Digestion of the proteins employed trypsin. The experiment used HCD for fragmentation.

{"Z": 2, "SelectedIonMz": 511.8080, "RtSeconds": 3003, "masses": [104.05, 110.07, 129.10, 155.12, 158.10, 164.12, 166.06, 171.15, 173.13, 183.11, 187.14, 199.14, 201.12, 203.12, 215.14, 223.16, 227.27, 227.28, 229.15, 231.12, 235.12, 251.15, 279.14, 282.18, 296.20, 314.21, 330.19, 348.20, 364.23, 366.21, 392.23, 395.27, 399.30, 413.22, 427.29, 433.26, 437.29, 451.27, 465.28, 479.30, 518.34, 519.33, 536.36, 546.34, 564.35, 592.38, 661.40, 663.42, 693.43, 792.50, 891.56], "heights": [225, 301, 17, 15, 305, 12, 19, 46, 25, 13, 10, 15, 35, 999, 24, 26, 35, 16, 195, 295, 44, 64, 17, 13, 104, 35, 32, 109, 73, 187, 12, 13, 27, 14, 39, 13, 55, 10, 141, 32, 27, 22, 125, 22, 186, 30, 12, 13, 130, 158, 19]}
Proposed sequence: MVVTLIHPI (0.99)
Precursor mass error: +2.0 ppm
Backbone bonds with an ion: 7 of 8
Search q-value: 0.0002
Peptide ends: one end was not made by the enzyme
Residues whose order the peaks leave open: P8-I9
Assignments: 104.05 = Imm-M, 110.07 = Imm-H, 171.15 = int. VV-28, 173.13 = int. VT-28, 183.11 = int. VT-18, 187.14 = int. TL-28, 199.14 = int. VV, 201.12 = int. VT, 203.12 = a2, 215.14 = int. TL, 223.16 = int. IH-28, 229.15 = y2, 231.12 = b2, 235.12 = int. HP, 251.15 = int. IH, 296.20 = int. VTL-18, 314.21 = int. VTL, 348.20 = y3-18, 364.23 = int. LIH, 366.21 = y3, 413.22 = b4-18, 427.29 = int. VTLI, 437.29 = y8-18^2, 465.28 = int. TLIH, 479.30 = y4, 592.38 = y5, 693.43 = y6, 792.50 = y7, 891.56 = y8